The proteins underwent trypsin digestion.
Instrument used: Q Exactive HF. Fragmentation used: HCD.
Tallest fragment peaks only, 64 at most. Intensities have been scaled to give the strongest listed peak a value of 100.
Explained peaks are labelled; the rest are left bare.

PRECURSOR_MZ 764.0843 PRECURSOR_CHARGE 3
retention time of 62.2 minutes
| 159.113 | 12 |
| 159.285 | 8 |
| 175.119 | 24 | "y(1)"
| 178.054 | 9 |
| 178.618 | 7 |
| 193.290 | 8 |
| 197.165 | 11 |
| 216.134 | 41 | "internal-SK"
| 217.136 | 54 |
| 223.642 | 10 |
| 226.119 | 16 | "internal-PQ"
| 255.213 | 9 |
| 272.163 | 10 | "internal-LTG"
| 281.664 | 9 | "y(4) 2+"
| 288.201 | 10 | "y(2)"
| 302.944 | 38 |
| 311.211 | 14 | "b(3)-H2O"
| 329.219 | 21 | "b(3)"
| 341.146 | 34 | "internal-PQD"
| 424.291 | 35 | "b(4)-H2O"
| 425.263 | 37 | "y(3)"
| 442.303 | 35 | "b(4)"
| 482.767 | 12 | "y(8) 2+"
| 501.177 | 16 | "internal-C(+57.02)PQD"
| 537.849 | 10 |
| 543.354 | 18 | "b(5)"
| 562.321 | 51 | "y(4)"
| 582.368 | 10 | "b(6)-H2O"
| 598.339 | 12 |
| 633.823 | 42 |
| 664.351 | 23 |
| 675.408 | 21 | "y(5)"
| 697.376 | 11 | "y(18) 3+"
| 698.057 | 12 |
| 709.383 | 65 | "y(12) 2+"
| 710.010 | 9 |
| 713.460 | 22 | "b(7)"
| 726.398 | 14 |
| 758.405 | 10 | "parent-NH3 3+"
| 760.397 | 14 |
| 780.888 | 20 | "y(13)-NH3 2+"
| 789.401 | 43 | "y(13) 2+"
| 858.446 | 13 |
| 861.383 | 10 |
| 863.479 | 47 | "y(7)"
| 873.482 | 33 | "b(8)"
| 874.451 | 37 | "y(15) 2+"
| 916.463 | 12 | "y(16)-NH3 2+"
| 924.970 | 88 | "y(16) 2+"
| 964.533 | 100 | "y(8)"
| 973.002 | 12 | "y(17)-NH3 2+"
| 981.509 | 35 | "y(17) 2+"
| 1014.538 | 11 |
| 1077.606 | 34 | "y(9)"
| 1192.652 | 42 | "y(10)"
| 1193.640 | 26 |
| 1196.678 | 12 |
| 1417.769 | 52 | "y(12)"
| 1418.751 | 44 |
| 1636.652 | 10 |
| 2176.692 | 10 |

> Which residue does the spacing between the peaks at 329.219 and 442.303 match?
The gap is 113.084, which matches leucine or isoleucine (L/I), residue mass 113.084.

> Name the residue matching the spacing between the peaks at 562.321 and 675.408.
The interval measures 113.087 and matches leucine or isoleucine (L/I), residue mass 113.084.

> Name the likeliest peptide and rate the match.
* LSKLTGIC(+57.02)PQDITSTLHHLR: 0.99